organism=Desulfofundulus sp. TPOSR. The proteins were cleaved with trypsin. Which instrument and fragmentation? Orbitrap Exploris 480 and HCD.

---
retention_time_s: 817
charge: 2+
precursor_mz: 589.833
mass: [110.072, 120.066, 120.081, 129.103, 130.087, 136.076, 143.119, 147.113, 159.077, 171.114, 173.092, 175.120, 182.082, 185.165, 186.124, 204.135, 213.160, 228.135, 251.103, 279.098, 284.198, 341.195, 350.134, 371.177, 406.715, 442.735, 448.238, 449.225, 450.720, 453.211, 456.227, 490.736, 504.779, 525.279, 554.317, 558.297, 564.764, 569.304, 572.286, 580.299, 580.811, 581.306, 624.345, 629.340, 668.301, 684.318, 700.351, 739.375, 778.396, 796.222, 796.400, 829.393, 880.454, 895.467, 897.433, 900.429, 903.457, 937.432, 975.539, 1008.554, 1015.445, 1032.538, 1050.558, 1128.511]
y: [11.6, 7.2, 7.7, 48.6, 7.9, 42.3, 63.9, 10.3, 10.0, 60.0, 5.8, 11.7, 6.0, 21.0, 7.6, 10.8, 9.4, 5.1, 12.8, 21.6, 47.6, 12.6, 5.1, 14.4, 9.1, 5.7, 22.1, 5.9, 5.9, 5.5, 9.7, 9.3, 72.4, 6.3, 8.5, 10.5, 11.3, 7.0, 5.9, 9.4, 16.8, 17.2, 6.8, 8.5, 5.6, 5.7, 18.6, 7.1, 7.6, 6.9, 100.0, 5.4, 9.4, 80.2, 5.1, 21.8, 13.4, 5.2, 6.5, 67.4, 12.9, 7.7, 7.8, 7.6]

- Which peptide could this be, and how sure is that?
  AVLVGDRTYGK (prob. 0.99)

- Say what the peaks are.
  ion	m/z
y1-H2O	129.103
y1-NH3	130.087
imm. Y	136.076
a2	143.119
y1	147.113
b2	171.114
internal VL-CO	185.165
y2-H2O	186.124
y2	204.135
internal VL	213.160
b3	284.198
y8^2+	448.238
y9^2+	504.779
y10^2+	554.317
y5	624.345
y6	739.375
y7-H2O	778.396
y7	796.400
y8	895.467
b9	975.539
y9	1008.554

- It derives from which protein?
  PDZ domain-containing protein (GFC01_11075, A0A6N7IRV2, Desulfofundulus thermobenzoicus), residues 309 to 319 (other genes whose proteins hold it: 1).

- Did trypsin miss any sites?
  n = 1; after R7.

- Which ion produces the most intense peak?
  At m/z 796.400 the ion is y7, which denotes the last 7 residues (GDRTYGK), charge 1+.